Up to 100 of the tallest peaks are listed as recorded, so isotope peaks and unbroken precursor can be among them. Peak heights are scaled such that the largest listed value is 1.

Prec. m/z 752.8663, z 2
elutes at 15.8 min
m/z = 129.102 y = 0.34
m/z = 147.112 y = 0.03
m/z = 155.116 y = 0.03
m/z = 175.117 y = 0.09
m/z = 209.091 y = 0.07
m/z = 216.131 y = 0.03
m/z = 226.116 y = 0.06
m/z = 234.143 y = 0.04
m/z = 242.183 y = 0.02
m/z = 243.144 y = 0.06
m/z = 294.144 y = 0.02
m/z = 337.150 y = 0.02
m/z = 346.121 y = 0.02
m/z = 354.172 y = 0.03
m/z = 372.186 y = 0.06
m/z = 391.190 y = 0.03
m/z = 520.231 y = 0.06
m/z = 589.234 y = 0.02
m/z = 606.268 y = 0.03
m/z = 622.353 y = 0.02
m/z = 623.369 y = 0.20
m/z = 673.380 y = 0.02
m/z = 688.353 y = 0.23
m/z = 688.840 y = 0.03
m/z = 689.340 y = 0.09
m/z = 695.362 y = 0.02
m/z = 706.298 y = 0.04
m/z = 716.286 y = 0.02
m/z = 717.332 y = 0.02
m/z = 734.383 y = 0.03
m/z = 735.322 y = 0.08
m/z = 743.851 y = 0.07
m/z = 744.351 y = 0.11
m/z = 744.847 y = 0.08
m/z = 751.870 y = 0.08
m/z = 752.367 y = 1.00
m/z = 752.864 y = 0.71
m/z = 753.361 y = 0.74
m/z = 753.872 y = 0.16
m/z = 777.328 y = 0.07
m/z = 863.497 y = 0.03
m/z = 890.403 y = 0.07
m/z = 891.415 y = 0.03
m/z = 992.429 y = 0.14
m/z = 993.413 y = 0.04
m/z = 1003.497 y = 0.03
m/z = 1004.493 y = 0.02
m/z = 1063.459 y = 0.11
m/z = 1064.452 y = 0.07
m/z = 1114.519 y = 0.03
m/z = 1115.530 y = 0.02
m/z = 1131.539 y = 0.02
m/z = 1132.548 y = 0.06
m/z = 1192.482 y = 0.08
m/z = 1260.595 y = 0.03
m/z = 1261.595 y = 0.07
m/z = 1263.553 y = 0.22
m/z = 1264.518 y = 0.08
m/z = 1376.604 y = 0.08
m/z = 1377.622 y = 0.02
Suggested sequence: KLAEASQAADESER - high, 99%
Mods: none
Chemical formula: C60H101N19O26
Calculated mass: 1503.7165 Da
Mass error: +1.0 ppm
Peptide ends: one end was not made by the enzyme
Peaks accounted for: 1263.553 y12; 992.429 y9; 744.351 parent-NH3++; 1063.459 y10; 175.117 y1; 1376.604 y13; 744.847 parent-NH3++ isotope; 1192.482 y11; 777.328 y7; 743.851 parent-H2O++; 520.231 y4; 706.298 y6; 391.190 y3; 1114.519 b11; 1115.530 b11 isotope; 242.183 b2; 346.121 int ESE

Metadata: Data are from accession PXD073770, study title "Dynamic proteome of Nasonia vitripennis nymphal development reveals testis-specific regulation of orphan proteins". The sample material stems from Nasonia vitripennis. Enzyme: trypsin. Acquisition instrument: Q Exactive HF.